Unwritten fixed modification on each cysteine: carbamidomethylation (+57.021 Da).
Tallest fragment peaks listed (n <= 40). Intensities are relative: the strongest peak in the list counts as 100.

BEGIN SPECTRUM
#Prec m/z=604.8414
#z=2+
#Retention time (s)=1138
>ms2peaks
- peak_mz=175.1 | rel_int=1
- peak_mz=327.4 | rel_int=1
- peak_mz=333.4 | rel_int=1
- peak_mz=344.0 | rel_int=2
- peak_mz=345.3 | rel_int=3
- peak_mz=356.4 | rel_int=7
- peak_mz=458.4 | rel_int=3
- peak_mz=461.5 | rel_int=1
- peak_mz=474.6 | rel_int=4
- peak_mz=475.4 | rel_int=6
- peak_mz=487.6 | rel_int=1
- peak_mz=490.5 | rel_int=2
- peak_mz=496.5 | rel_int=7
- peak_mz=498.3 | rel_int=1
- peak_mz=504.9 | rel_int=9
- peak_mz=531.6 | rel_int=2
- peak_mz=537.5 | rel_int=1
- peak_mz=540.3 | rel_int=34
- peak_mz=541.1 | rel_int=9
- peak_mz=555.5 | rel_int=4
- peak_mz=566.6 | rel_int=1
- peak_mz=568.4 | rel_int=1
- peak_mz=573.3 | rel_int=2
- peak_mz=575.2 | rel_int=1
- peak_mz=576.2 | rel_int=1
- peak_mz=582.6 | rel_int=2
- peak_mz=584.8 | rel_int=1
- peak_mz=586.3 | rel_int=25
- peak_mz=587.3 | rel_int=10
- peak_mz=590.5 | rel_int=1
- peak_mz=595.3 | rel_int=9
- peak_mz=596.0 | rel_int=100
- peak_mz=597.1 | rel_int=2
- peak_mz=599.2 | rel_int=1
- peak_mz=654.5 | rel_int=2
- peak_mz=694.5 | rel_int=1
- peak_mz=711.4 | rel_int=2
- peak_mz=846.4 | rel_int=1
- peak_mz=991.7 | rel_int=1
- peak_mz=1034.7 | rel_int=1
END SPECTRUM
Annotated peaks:
y3 345.3
y6++ 356.4
y4 458.4
b5 498.3
y9++ 504.9
y10++ 540.3
y5 555.5
p-H2O++ 596.0
Proposed peptide: EAPAERPILGR
Probability correct: 99%
Competing matches: -
Modifications: none
Molecular formula: C52H89N17O16
Theoretical neutral mass: 1207.6673 Da
Share of listed intensity explained: 61%
Observed mass: 1207.668 Da
Residues the ladder does not order: P3-E5, L9-R11

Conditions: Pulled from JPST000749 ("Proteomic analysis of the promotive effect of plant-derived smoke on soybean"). Sample conditions: organism: Glycine max (soybean). The enzyme used for digestion was trypsin. Which instrument? LTQ Orbitrap. Fragment masses are of low resolution, good to about 0.5 m/z.